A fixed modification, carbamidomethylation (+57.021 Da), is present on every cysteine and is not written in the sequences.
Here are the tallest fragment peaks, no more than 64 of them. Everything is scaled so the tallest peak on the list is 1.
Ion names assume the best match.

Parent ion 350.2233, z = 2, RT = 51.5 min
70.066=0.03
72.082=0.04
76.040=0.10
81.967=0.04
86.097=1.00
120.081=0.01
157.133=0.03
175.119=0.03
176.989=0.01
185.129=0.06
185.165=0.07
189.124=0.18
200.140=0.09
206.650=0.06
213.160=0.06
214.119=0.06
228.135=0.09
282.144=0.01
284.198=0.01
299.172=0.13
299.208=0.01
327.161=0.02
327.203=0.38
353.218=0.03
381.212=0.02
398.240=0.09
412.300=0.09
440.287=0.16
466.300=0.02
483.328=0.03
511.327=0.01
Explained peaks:
72.082 immonium V
76.040 y1
86.097 immonium L/I
157.133 IA-CO internal
185.129 IA internal
185.165 a2
189.124 y2
200.140 NI-CO internal
213.160 b2
214.119 VN internal
228.135 NI internal
299.172 NIA internal
299.208 a3
327.203 b3
398.240 VNIA internal
440.287 b4
483.328 a5
511.327 b5
Peptide matches:
  IVNIALG: 0.99
Modified residues: none
Elemental formula: C32H58N8O9
Calculated monoisotopic mass: 698.4327 Da
Error: -0.9 ppm
Cleavages seen: 5 of 6
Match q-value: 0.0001
From protein: Leucine--tRNA ligase (leuS, Q0RCJ1)
Precursor neutral mass: 698.432 Da

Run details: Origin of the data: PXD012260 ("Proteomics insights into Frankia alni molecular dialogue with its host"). Organism: Frankia alni ACN14a. Conditions of this sample: strain: ACN14a. Protease: trypsin. Analysis was carried out on Q Exactive.